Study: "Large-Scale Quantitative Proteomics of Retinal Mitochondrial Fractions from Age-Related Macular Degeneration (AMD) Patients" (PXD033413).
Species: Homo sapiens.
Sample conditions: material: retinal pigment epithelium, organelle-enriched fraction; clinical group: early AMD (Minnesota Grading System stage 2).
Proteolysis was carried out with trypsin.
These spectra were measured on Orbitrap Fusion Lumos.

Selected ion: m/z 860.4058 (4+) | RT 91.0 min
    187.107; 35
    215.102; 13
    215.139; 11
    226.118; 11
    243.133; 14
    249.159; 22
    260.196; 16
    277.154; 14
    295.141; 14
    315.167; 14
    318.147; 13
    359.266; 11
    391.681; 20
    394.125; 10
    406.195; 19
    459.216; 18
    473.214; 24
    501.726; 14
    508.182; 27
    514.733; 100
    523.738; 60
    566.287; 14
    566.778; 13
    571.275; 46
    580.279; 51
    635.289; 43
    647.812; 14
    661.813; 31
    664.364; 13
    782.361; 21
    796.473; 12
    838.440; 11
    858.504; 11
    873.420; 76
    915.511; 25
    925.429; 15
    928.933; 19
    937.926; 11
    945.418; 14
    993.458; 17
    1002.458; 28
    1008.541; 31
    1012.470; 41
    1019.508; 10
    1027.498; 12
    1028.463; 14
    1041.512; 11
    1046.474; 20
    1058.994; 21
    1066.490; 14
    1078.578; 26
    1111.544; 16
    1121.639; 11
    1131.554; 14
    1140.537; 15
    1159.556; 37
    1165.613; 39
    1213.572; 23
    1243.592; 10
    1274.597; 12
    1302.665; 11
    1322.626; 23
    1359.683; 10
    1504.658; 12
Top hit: DERPHFYTLYLEEPDSSGHSYGPVSSEVIK
Estimated probability: 0.99
Also possible: none close
PTMs: none
Formula: C154H224N38O52
Monoisotopic mass: 3437.6052 Da
Intensity explained: 70%
Bond coverage: 17 of 29
Source protein: Ectonucleotide pyrophosphatase/phosphodiesterase family member 1 (ENPP1, P22413)
Protein positions: 362-391
Measured neutral mass: 3437.594 Da
Matched peaks:
b8-H2O++ 514.73
y17++ 873.42
b8++ 523.74
b9++ 580.28
b9-H2O++ 571.28
b5 635.29
y11 1165.61
b9 1159.56
internal-VS 187.11
b10++ 661.81
y19++ 1002.46
y10 1078.58
y9 915.51
b7++ 473.21
b10 1322.63
internal-LY-CO 249.16
y20++ 1058.99
b6 782.36
b8 1046.47
b6++ 391.68
internal-YLE 406.20
y18-H2O++ 928.93
y19-H2O++ 993.46
y2 260.20
y21++ 1140.54
a9 1131.55
internal-LY 277.15
b7 945.42
b8-H2O 1028.46
internal-LE 243.13
b5++ 318.15
y3 359.27
internal-TL 215.14
y18++ 937.93
y12 1302.67
y8 858.50
y13 1359.68